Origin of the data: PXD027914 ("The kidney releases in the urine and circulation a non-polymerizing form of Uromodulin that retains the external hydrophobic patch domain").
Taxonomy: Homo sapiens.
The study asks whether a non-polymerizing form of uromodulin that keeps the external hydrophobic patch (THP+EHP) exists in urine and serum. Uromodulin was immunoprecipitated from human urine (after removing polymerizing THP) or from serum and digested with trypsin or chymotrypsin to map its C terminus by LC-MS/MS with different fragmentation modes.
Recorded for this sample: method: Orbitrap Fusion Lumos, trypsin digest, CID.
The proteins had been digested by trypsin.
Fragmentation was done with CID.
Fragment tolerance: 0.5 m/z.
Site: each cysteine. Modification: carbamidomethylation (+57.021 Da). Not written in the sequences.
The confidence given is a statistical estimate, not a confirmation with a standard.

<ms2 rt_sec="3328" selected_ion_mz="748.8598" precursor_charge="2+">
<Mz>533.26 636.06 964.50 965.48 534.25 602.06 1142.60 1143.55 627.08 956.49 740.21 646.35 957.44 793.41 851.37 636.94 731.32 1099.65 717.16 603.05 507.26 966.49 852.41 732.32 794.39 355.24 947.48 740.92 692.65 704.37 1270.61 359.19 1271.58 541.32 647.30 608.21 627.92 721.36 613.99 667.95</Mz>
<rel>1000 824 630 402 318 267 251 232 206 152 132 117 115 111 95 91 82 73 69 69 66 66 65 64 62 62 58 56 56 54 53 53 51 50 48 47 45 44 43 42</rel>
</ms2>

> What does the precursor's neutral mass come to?
In daltons, 1495.705, from (m/z − 1.00728) × 2.

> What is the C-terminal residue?
K = lysine.

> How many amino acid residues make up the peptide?
Number of residues: 12.

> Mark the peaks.
ion	m/z
y4	533.26
y5	646.35
y6	793.41
y7	956.49
y9	1142.60
y10	1270.61
y10++	636.06
b3	355.24
b5	541.32
b6	704.37
b7	851.37
b8	964.50
y10-H2O++	627.08
b8-NH3	947.48
prec-H2O++	740.21
y4 M+1	534.25
y5 M+1	647.30
y6 M+1	794.39
b7 M+1	852.41
y7 M+1	957.44
b8 M+1	965.48
y10 M+1	1271.58

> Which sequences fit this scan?
LIQGEYM[Oxidation]IPCEK
Estimated confidence: 0.99

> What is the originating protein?
Cathepsin D (CTSD, P07339), residues 320 to 331.

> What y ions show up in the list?
y4, y5, y6, y7, y9 and y10.